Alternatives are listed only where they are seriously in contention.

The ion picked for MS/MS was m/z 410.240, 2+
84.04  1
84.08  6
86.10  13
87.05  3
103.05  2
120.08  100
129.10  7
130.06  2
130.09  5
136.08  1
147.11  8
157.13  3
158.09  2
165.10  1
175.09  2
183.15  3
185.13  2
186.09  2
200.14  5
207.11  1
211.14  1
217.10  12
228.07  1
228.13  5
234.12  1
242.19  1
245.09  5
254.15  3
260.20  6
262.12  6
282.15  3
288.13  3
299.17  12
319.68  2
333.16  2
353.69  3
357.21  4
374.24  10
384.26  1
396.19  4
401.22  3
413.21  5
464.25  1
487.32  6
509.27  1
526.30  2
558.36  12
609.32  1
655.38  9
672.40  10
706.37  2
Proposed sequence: FNALNIK (very high, 99%)
Calculated monoisotopic mass: 818.4650 Da
Measured neutral mass: 818.465 Da
Annotation: {"84.08": "imm. K-NH3", "86.10": "imm. L/I", "87.05": "imm. N", "120.08": "imm. F", "129.10": "y1-H2O", "130.09": "y1-NH3", "147.11": "y1", "157.13": "AL-CO internal", "158.09": "NA-CO internal", "185.13": "AL internal", "186.09": "NA internal", "200.14": "LN-CO internal", "228.13": "LN internal", "234.12": "a2", "242.19": "y2-H2O", "245.09": "b2-NH3", "260.20": "y2", "262.12": "b2", "299.17": "NAL internal", "333.16": "b3", "357.21": "y3-NH3", "374.24": "y3", "413.21": "NALN internal", "487.32": "y4", "558.36": "y5", "655.38": "y6-NH3", "672.40": "y6"}

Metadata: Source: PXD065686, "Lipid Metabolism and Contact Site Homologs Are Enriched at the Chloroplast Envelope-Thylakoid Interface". Taxonomy: Lathyrus oleraceus. Experimental condition: material: chloroplast membrane fraction; extract: sucrose gradient membrane fraction, in-gel tryptic digest. Cleavage enzyme: trypsin. Acquired on Orbitrap Eclipse.